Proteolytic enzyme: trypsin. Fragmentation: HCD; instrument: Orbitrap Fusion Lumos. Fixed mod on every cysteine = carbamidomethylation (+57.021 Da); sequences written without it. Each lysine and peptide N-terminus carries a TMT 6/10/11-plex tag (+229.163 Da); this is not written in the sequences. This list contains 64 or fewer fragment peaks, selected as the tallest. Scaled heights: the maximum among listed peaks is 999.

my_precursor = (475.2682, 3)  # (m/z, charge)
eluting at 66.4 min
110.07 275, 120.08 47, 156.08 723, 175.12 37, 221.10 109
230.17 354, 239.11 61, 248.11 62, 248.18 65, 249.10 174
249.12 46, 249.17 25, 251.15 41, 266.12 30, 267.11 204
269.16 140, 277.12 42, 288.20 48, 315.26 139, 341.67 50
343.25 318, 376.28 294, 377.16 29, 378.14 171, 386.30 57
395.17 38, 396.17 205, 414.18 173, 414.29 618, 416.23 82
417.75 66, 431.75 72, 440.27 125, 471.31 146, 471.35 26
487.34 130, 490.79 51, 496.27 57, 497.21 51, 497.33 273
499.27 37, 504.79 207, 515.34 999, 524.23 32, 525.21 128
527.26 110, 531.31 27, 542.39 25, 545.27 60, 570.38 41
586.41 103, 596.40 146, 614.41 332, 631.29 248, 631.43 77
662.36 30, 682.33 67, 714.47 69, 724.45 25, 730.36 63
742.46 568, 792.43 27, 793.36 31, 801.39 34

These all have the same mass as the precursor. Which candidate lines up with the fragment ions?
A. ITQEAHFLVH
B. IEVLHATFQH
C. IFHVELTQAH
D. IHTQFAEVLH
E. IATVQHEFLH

Candidate E: IATVQHEFLH.

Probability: 0.99
Peak annotations: immonium H at 110.07 | immonium F at 120.08 | y1 at 156.08 | cleaved tag at 230.17 | internal HE-CO at 239.11 | internal HE-H2O at 249.10 | internal EF-CO at 249.12 | y2-H2O at 251.15 | internal QH at 266.12 | internal HE at 267.11 | y2 at 269.16 | internal EF at 277.12 | a1 at 315.26 | y5++ at 341.67 | b1 at 343.25 | internal QHE-H2O at 377.16 | a2 at 386.30 | internal QHE at 395.17 | internal HEF-H2O at 396.17 | internal HEF at 414.18 | b2 at 414.29 | y3 at 416.23 | b6-NH3++ at 431.75 | b6++ at 440.27 | a3 at 487.34 | b7-NH3++ at 496.27 | b3-H2O at 497.33 | b7++ at 504.79 | b3 at 515.34 | y4-H2O at 527.26 | y4 at 545.27 | a4 at 586.41 | b4-H2O at 596.40 | b4 at 614.41 | y5 at 682.33 | a5 at 714.47 | b5-H2O at 724.45 | b5 at 742.46 | y6-NH3 at 793.36